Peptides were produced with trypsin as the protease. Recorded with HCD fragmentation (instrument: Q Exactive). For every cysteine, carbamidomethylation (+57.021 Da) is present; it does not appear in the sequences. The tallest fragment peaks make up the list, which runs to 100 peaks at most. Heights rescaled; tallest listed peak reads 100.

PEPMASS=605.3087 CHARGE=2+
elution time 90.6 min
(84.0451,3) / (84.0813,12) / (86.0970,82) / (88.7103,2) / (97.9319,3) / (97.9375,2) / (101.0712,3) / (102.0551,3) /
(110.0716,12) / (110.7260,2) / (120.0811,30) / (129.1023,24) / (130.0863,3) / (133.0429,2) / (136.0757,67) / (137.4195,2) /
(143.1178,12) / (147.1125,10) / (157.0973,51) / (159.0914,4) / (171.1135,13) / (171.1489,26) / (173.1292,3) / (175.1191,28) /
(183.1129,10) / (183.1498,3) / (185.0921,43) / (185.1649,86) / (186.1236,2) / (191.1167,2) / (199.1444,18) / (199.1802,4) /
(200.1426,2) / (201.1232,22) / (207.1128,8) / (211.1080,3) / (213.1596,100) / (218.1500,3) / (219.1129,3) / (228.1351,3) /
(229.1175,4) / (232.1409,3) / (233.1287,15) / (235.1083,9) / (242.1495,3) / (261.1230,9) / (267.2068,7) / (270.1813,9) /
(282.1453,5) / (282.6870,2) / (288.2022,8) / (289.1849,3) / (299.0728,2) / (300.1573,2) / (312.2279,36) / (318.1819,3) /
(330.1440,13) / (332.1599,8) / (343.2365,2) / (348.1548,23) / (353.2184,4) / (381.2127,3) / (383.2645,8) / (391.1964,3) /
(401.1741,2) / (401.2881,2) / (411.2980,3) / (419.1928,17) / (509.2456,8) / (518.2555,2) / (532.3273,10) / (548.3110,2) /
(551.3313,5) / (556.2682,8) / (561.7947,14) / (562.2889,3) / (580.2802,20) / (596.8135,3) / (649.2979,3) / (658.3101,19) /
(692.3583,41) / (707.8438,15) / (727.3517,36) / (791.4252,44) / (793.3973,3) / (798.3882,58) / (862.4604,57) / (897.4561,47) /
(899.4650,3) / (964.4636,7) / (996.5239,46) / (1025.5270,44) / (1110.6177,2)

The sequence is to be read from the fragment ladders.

For the precursor at m/z 605.3087 in charge state 2+, the neutral mass is 1208.603 Da.

y ions: C-terminus first, starting mass water plus a proton (19.018):
y1 175.1191: +156.1013 = R
y2 288.2022: +113.0831 = L/I
y3 401.2881: +113.0859 = L/I
y4 532.3273: +131.0392 = M
y5 692.3583: +160.0310 = C(+57.02)
y6 791.4252: +99.0669 = V
y7 862.4604: +71.0352 = A
y8 1025.5270: +163.0666 = Y
MH+ exceeds the last y ion by 184.08, corresponding to a gap that fits P + S (order open)

b series, N-terminal end first, starting from the mass of a proton (1.007):
b2 185.0921: +184.0848 = a gap that fits P + S (order open)
b3 348.1548: +163.0627 = Y
b4 419.1928: +71.0380 = A
b5 518.2555: +99.0627 = V

Combined: <184.0848>YAVCMLLR. These steps give only the mass of each gap. I and L are not distinguished.

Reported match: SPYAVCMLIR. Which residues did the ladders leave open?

The gap of 184.0848 is SP, calculated 184.085.
The whole peptide comes to 1208.605 Da, against 1208.603 measured.

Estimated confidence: secure
Annotation: 86.0970 -> L/I immonium, 133.0429 -> C(cam) immonium, 136.0757 -> Y immonium, 157.0973 -> a2, 175.1191 -> y1, 185.0921 -> b2, 288.2022 -> y2, 330.1440 -> b3-H2O, 332.1599 -> PYA internal, 348.1548 -> b3, 391.1964 -> a4, 401.2881 -> y3, 419.1928 -> b4, 518.2555 -> b5, 532.3273 -> y4, 561.7947 -> y9 2+, 692.3583 -> y5, 791.4252 -> y6, 862.4604 -> y7, 1025.5270 -> y8
Another precursor seems to contribute: VIVVAFANYGR (2+), giving 213.1596 -> b2, 232.1409 -> y2, 312.2279 -> b3, 411.2980 -> b4, 509.2456 -> y4, 580.2802 -> y5, 727.3517 -> y6, 798.3882 -> y7, 897.4561 -> y8, 996.5239 -> y9